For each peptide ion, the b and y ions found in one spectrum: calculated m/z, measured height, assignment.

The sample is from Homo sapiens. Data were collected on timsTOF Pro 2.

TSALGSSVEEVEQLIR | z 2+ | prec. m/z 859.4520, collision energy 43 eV
m=260.1241 h=45 "b3"
m=288.2030 h=20 "y2"
m=373.2082 h=30 "b4"
m=401.2871 h=42 "y3"
m=430.2296 h=11 "b5"
m=517.2617 h=22 "b6"
m=529.3456 h=41 "y4"
m=604.2937 h=18 "b7"
m=658.3882 h=58 "y5"
m=703.3621 h=16 "b8"
m=757.4567 h=41 "y6"
m=832.4047 h=25 "b9"
m=886.4993 h=29 "y7"
m=961.4473 h=36 "b10"
m=1015.5419 h=100 "y8"
m=1060.5157 h=23 "b11"
m=1114.6102 h=27 "y9"
m=1201.6423 h=14 "y10"
m=1288.6743 h=5 "y11"
m=1345.6958 h=33 "y12"
m=1458.7799 h=32 "y13"
m=1529.8170 h=30 "y14"
m=1543.7850 h=13 "b15"

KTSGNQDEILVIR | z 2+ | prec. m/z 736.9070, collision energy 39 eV
m=288.2030 h=67 "y2"
m=374.2034 h=56 "b4"
m=387.2714 h=55 "y3"
m=488.2463 h=39 "b5"
m=500.3555 h=80 "y4"
m=613.4396 h=82 "y5"
m=616.3049 h=32 "b6"
m=731.3318 h=100 "b7"
m=742.4822 h=66 "y6"
m=857.5091 h=93 "y7"
m=860.3745 h=51 "b8"
m=973.4585 h=40 "b9"
m=985.5677 h=45 "y8"
m=1086.5426 h=85 "b10"
m=1099.6106 h=69 "y9"
m=1156.6321 h=50 "y10"
m=1243.6641 h=80 "y11"
m=1298.6951 h=34 "b12"
m=1344.7118 h=91 "y12"

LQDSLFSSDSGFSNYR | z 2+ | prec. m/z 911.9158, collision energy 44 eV
m=242.1499 h=18 "b2"
m=357.1768 h=61 "b3"
m=444.2089 h=77 "b4"
m=452.2252 h=40 "y3"
m=539.2573 h=33 "y4"
m=557.2930 h=48 "b5"
m=686.3256 h=39 "y5"
m=704.3614 h=26 "b6"
m=743.3471 h=15 "y6"
m=791.3934 h=16 "b7"
m=830.3792 h=44 "y7"
m=945.4061 h=35 "y8"
m=993.4524 h=10 "b9"
m=1032.4381 h=46 "y9"
m=1080.4844 h=25 "b10"
m=1119.4701 h=33 "y10"
m=1137.5059 h=25 "b11"
m=1266.5386 h=100 "y11"
m=1284.5742 h=10 "b12"
m=1379.6226 h=42 "y12"
m=1466.6547 h=30 "y13"
m=1581.6816 h=23 "y14"

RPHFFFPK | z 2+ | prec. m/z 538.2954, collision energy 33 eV
m=244.1656 h=58 "y2"
m=254.1611 h=75 "b2"
m=391.2201 h=33 "b3"
m=391.2340 h=81 "y3"
m=538.2885 h=100 "b4"
m=538.3024 h=71 "y4"
m=685.3569 h=94 "b5"
m=685.3708 h=6 "y5"
m=822.4297 h=19 "y6"
m=832.4253 h=55 "b6"

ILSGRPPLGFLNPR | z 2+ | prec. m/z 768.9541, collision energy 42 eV
m=272.1717 h=38 "y2"
m=499.2987 h=42 "y4"
m=527.3300 h=100 "b5"
m=891.5411 h=32 "b9"
m=913.5254 h=33 "y8"
m=1010.5782 h=88 "y9"
m=1038.6095 h=61 "b10"

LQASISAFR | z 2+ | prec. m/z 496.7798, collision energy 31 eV
m=242.1499 h=39 "b2"
m=400.2191 h=26 "b4"
m=480.2565 h=69 "y4"
m=593.3406 h=44 "y5"
m=600.3351 h=29 "b6"
m=680.3726 h=44 "y6"
m=751.4097 h=100 "y7"
m=879.4683 h=20 "y8"

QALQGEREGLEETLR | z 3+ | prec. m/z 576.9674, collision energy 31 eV
m=288.2030 h=37 "y2"
m=313.1870 h=33 "b3"
m=389.2507 h=51 "y3"
m=409.2243 h=48 "y7²⁺"
m=441.2456 h=32 "b4"
m=498.2671 h=28 "b5"
m=518.2933 h=24 "y4"
m=551.7962 h=52 "y9²⁺"
m=627.3097 h=27 "b6"
m=644.8282 h=92 "y11²⁺"
m=647.3359 h=60 "y5"
m=708.8575 h=60 "y12²⁺"
m=760.4199 h=33 "y6"
m=765.3995 h=100 "y13²⁺"
m=800.9181 h=47 "y14²⁺"
m=817.4414 h=24 "y7"
m=912.4534 h=27 "b8"
m=969.4749 h=28 "b9"

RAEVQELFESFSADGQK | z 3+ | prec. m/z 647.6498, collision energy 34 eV
m=332.1928 h=73 "y3"
m=357.1825 h=35 "b6²⁺"
m=584.3151 h=47 "b5"
m=605.2889 h=99 "y6"
m=713.3577 h=52 "b6"
m=752.3574 h=74 "y7"
m=826.4418 h=100 "b7"
m=839.3893 h=61 "y8"
m=968.4319 h=52 "y9"
m=973.5101 h=23 "b8"
m=1115.5004 h=53 "y10"